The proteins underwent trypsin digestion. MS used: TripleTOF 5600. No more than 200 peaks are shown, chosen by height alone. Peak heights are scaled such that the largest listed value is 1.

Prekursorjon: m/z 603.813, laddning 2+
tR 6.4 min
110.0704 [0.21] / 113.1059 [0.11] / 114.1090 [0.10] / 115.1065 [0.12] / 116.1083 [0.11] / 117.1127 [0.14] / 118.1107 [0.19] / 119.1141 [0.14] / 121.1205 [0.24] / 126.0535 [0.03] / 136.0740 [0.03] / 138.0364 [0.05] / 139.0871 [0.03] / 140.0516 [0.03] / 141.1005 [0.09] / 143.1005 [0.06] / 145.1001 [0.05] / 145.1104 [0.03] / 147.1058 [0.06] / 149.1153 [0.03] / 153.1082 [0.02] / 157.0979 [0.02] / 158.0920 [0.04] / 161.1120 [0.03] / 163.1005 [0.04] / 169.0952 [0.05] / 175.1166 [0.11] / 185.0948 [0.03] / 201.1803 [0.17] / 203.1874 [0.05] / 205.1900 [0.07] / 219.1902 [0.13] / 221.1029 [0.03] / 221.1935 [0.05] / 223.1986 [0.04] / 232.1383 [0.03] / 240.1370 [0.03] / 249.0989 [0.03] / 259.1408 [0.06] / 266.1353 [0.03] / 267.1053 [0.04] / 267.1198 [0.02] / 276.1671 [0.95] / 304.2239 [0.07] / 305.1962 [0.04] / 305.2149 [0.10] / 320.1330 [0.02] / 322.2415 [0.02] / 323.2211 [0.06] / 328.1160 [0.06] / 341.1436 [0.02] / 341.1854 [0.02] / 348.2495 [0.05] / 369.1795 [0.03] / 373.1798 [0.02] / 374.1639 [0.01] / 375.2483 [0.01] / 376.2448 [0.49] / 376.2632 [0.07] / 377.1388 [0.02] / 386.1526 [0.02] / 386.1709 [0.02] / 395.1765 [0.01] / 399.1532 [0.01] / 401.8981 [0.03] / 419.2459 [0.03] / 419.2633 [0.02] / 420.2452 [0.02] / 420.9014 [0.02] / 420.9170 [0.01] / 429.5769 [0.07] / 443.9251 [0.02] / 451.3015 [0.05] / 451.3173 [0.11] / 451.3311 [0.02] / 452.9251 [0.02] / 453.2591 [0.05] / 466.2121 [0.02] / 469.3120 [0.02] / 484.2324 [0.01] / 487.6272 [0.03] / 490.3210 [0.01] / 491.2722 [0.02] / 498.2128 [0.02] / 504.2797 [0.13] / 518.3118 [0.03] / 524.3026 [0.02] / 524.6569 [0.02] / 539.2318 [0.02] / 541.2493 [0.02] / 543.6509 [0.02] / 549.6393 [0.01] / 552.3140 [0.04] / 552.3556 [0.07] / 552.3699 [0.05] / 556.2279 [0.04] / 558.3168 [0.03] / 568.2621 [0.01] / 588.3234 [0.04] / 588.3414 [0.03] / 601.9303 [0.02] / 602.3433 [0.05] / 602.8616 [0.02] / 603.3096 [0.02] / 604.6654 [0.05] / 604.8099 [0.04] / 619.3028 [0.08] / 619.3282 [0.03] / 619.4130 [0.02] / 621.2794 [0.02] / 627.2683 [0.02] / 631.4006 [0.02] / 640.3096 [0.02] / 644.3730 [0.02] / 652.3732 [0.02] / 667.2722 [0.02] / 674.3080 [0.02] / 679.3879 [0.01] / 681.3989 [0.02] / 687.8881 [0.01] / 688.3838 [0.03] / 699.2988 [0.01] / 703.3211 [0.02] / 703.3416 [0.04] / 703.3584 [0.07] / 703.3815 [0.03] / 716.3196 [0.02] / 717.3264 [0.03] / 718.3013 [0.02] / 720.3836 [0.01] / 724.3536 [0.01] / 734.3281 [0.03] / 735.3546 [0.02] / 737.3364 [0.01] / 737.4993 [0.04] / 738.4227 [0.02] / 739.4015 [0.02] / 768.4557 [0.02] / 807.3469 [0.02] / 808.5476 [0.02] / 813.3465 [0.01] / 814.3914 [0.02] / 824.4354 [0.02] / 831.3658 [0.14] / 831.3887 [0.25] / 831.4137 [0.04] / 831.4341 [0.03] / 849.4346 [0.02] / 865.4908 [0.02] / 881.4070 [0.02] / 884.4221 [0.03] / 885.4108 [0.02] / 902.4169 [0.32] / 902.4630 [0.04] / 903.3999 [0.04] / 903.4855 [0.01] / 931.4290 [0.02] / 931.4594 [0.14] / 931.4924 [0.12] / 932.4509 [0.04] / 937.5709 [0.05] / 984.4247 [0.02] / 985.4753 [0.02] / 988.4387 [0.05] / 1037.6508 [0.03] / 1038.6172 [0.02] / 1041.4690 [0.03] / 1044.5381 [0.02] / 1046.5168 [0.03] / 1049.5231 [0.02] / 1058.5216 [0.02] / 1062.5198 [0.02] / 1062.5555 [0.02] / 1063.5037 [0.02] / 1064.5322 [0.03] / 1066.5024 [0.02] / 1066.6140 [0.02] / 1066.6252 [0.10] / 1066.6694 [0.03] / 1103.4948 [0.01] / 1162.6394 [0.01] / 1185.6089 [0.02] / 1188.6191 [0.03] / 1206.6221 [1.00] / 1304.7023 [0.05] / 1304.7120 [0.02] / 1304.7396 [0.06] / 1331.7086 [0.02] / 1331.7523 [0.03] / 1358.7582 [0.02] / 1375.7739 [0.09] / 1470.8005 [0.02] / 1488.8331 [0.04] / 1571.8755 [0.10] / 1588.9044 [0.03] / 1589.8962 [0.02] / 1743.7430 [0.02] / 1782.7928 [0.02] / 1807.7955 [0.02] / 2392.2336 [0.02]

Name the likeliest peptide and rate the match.
(itraq8)-APDDLDTR
Conf.: 99%

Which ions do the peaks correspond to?
113.1059 [tag reporter], 114.1090 [tag reporter], 115.1065 [tag reporter], 116.1083 [tag reporter], 117.1127 [tag reporter], 118.1107 [tag reporter], 119.1141 [tag reporter], 121.1205 [tag reporter], 158.0920 [y1-NH3], 175.1166 [y1], 259.1408 [y2-NH3], 276.1671 [y2], 348.2495 [a1], 373.1798 [y3-H2O], 374.1639 [y3-NH3], 376.2448 [b1], 504.2797 [y4], 588.3234 [b3], 619.3028 [y5], 703.3584 [b4], 716.3196 [y6-H2O], 734.3281 [y6], 831.3887 [y7], 931.4594 [b6], 1206.6221 [p]